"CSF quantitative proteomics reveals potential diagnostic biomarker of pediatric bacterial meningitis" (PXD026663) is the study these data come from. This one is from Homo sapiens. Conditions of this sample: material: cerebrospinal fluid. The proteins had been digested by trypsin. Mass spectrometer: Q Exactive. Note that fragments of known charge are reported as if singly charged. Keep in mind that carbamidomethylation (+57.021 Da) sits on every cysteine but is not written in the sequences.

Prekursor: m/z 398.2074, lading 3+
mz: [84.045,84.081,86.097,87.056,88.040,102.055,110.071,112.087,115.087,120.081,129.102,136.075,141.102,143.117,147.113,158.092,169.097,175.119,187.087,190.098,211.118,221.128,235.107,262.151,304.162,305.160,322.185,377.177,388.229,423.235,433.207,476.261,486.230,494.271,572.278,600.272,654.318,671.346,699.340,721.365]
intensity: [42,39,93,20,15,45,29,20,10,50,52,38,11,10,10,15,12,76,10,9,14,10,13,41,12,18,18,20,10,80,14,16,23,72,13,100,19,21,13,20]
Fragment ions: y1 +R = 175.119, y2 +F = 322.185, y3 +T = 423.235, y4 +A = 494.271, b4 = 486.230, b5 +N = 600.272, b6 +V = 699.340, y1-NH3 = 158.092, y2-NH3 = 305.160, y4-H2O = 476.261, b2-NH3 = 211.118, b4-NH3^2 = 235.107, b7-NH3^2 = 377.177, a5 = 572.278, a6 = 671.346, imm E-H2O = 84.045, imm N = 87.056, imm E = 102.055, imm R-NH3 = 112.087, imm F = 120.081
Proposed sequence: AREENVATFR
Match confidence: 0.99
Modifications: none
Molecular formula: C50H81N17O17
Calculated mass: 1191.5996 Da
Mass error: +0.6 ppm
Bonds covered: 6 of 9
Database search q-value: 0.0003
Source protein: Neurexin-3 (NRXN3, Q9Y4C0)
Residues whose order the peaks leave open: A1-E4